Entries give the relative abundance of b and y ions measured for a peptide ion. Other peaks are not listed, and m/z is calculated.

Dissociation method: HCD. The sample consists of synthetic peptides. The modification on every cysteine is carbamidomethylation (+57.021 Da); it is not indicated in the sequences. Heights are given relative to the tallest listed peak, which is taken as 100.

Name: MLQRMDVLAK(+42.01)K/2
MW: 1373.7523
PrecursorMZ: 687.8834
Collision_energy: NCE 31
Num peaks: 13
147.113 59 y1
317.218 81 y2
388.255 38 y3
501.340 13 y4
600.408 19 y5
614.831 4 b10++
775.359 58 b6
846.475 13 y7
874.427 37 b7
987.511 53 b8
1058.549 100 b9
1130.635 4 y9
1228.654 65 b10

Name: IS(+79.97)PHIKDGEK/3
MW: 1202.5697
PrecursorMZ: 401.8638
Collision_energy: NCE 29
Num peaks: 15
147.113 55 y1
258.104 3 b4++
276.155 8 y2
281.090 11 b2
288.653 2 y5++
333.177 64 y3
345.195 7 y6++
413.725 48 y7++
448.204 43 y4
462.251 58 y8++
515.201 4 b4
545.750 9 y9++
576.299 65 y5
689.383 100 y6
826.442 63 y7

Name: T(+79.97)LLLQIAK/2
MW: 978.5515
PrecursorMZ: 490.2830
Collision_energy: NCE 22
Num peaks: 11
147.113 7 y1
218.150 6 y2
295.105 6 b2
331.234 5 y3
343.234 8 y6++
399.776 24 y7++
408.189 10 b3
459.293 13 y4
572.377 59 y5
685.461 100 y6
798.545 50 y7

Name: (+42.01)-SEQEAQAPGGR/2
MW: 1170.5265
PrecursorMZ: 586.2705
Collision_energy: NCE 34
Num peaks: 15
130.050 14 b1
175.119 6 y1
229.130 3 y5++
232.140 2 y2
259.092 6 b2
289.162 5 y3
386.215 100 y4
387.151 22 b3
457.252 54 y5
516.194 25 b4
585.310 36 y6
587.231 6 b5
656.347 59 y7
785.390 36 y8
913.449 9 y9

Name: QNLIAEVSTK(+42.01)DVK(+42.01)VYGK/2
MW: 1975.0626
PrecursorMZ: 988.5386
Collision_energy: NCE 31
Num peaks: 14
204.134 20 y2
243.109 69 b2
356.193 100 b3
367.198 45 y3
466.266 24 y4
469.277 7 b4
636.372 33 y5
669.357 7 b6
735.440 20 y6
1121.620 8 y9
1208.652 52 y10
1307.721 23 y11
1507.800 33 y13
1620.884 8 y14

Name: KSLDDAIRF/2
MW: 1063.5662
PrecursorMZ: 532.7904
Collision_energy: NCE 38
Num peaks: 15
166.086 11 y1
216.134 9 b2
322.187 6 y2
329.218 3 b3
435.271 4 y3
444.245 5 b4
450.251 6 b8++
506.309 39 y4
559.272 3 b5
621.336 37 y5
630.309 2 b6
736.362 36 y6
743.393 2 b7
849.446 43 y7
936.479 100 y8

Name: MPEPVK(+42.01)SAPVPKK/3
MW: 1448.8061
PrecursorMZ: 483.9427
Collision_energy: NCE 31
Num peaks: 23
147.113 9 y1
229.101 5 b2
275.208 5 y2
284.694 16 y5++
320.213 2 y6++
358.143 12 b3
362.689 9 b6++
372.261 100 y3
406.205 7 b7++
448.782 2 y8++
455.196 3 b4
471.329 6 y4
546.842 34 y10++
554.264 20 b5
568.382 67 y5
639.419 9 y6
659.890 12 y12++
724.370 10 b6
726.451 25 y7
811.402 8 b7
882.439 3 b8
896.556 6 y8
1092.678 11 y10